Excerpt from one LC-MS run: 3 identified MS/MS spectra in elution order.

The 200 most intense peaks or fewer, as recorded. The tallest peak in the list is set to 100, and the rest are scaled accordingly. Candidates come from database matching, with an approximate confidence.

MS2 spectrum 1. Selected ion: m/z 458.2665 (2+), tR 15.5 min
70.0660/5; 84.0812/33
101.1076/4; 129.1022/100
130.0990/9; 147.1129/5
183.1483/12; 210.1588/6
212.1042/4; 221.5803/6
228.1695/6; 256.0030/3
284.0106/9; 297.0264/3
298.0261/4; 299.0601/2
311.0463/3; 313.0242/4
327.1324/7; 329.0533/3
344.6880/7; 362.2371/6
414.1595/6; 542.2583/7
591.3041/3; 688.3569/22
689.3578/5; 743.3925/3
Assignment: KVPNDSKK
Confidence: 99%
Modifications: none | Molecular formula: C39H70N12O13 | Bonds covered: 4 of 7 | Neutral mass: 914.518 Da
Annotation: imm(P) 70.0660, imm(K-17) 84.0812, a1 101.1076, y1-18 129.1022, y1 147.1129, b2-18 210.1588, b2 228.1695, y6(2+) 344.6880, y3 362.2371, internal PNDS 414.1595, y5 591.3041, y6 688.3569, y6 M+1 689.3578

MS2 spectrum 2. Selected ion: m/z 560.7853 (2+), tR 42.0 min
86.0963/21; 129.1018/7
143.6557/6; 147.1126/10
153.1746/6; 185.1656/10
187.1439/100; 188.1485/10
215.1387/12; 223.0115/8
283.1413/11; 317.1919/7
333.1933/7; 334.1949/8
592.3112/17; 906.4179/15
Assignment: TIAENPANYK
Confidence: 90%
Modifications: none | Molecular formula: C49H77N13O17 | Bonds covered: 3 of 9 | Neutral mass: 1119.556 Da
Annotation: imm(L/I) 86.0963, y1-18 129.1018, y1 147.1126, a2 187.1439, a2 M+1 188.1485, b2 215.1387, internal NPA 283.1413, y5 592.3112, y8 906.4179

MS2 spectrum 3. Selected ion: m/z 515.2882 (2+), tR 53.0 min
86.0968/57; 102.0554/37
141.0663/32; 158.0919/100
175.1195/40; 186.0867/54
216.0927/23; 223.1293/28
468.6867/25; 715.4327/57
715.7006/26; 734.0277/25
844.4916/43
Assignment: NAEGGLILSR
Confidence: 90%
Modifications: none | Molecular formula: C43H76N14O15 | Bonds covered: 3 of 9 | Neutral mass: 1028.562 Da
Annotation: imm(L/I) 86.0968, imm(E) 102.0554, a2 158.0919, y1 175.1195, b2 186.0867, y7 715.4327, y8 844.4916

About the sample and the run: The study's record names Streptococcus pneumoniae TIGR4 and Streptococcus pneumoniae D39. Cell lysates of Streptococcus pneumoniae strains TIGR4, a TIGR4 prp deletion mutant and D39 were fractionated by size-exclusion chromatography to identify an unknown protease. Protein bands from SDS-PAGE of the collected fractions were excised and identified by LC-MS/MS. Protein cleavage by trypsin. MS instrument: Q Exactive HF.